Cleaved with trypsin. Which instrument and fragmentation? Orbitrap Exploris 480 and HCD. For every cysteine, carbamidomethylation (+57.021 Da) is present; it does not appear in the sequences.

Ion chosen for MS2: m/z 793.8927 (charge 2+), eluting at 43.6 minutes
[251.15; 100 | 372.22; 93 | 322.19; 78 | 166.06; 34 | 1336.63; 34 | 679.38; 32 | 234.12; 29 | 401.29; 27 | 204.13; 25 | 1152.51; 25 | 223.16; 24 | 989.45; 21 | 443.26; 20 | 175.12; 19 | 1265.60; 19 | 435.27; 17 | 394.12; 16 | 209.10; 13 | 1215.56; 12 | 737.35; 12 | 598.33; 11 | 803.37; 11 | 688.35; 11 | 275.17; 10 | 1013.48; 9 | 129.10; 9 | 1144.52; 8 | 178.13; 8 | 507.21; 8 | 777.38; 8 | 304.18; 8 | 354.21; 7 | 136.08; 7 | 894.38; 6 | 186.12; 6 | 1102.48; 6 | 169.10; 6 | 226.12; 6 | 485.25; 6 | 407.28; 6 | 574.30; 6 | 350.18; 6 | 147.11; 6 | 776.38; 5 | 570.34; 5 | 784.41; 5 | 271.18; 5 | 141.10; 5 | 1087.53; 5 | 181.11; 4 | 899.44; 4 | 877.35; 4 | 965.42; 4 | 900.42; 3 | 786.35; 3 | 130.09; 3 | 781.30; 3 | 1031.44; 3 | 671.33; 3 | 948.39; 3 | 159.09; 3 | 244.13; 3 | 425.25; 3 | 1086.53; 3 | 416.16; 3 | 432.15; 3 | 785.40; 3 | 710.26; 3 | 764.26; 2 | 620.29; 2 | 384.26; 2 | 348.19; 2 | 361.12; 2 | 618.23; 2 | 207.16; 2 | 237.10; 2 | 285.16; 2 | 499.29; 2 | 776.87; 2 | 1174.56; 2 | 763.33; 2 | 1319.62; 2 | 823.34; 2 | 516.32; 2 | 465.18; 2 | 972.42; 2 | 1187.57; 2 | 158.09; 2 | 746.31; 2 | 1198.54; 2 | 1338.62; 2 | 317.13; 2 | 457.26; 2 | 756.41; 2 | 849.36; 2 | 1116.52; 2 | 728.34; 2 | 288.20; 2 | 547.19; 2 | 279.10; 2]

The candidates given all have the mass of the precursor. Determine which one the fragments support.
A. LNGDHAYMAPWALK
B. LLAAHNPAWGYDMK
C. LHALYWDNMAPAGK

It is C, LHALYWDNMAPAGK. For the b and y ions, the match counts are 3 for A, 2 for B and 22 for C.

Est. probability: 99%
Fragment ions: 147.11 -> y(1)+ +K | 204.13 -> y(2)+ +G | 275.17 -> y(3)+ +A | 372.22 -> y(4)+ +P | 443.26 -> y(5)+ +A | 574.30 -> y(6)+ +M | 688.35 -> y(7)+ +N | 803.37 -> y(8)+ +D | 989.45 -> y(9)+ +W | 1152.51 -> y(10)+ +Y | 1265.60 -> y(11)+ +L | 1336.63 -> y(12)+ +A | 737.35 -> y(13)++ +H | 251.15 -> b(2)+ +LH | 322.19 -> b(3)+ +A | 435.27 -> b(4)+ +L | 598.33 -> b(5)+ +Y | 784.41 -> b(6)+ +W | 899.44 -> b(7)+ +D | 1013.48 -> b(8)+ +N | 1144.52 -> b(9)+ +M | 1215.56 -> b(10)+ +A | 129.10 -> y(1)-H2O+ | 130.09 -> y(1)-NH3+ | 186.12 -> y(2)-H2O+ | 354.21 -> y(4)-H2O+ | 786.35 -> y(8)-NH3+ | 972.42 -> y(9)-NH3+ | 1319.62 -> y(12)-NH3+ | 728.34 -> y(13)-H2O++ | 304.18 -> b(3)-H2O+ | 1198.54 -> b(10)-NH3+ | 223.16 -> a(2)+ | 407.28 -> a(4)+ | 570.34 -> a(5)+ | 1187.57 -> a(10)+ | 141.10 -> internal AP-CO | 169.10 -> internal AP | 181.11 -> internal HA-CO | 209.10 -> internal HA | 226.12 -> internal PAG | 317.13 -> internal NMA | 348.19 -> internal ALY | 361.12 -> internal DNM | 416.16 -> internal WDN | 432.15 -> internal DNMA | 465.18 -> internal YWD | 485.25 -> internal HALY | 547.19 -> internal WDNM | 136.08 -> Y immonium | 159.09 -> W immonium